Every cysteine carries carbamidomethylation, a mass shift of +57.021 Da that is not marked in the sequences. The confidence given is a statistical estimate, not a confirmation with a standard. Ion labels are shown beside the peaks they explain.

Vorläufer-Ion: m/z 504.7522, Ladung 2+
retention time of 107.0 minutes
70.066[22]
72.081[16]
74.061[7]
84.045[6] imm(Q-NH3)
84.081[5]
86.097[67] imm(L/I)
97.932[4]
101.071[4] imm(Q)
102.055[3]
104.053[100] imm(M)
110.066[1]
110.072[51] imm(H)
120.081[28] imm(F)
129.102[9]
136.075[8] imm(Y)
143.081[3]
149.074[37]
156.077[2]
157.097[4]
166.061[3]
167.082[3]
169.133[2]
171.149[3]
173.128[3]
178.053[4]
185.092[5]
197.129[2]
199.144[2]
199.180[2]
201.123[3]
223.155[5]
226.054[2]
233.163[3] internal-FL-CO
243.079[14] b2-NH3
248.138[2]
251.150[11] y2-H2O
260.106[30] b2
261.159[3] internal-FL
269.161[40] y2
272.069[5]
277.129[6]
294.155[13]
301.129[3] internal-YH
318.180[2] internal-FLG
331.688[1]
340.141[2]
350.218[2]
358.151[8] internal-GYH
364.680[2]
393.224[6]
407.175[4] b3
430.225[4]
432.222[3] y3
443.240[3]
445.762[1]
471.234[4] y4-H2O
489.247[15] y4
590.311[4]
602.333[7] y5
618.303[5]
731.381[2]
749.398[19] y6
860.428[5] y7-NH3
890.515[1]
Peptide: MQFLGYHL (prob. 99%)
Mods: none; Molecular formula: C48H69N11O11S; Theoretical neutral mass: 1007.4899 Da; Mass error: -0.0 ppm; Share of listed intensity explained: 67%; Bond coverage: 5 of 7; Observed mass: 1007.490 Da; Peptide ends: one end was not made by the enzyme; Stretches of unproven order: M1-Q2, H7-L8

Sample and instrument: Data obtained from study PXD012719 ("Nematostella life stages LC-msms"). Organism of origin: Nematostella vectensis. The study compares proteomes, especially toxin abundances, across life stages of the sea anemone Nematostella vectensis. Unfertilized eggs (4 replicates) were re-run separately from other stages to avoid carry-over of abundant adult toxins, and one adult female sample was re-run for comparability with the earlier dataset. Enzyme used for proteolysis: trypsin. The peptide ions were fragmented by HCD; the mass spectrometer was Q Exactive.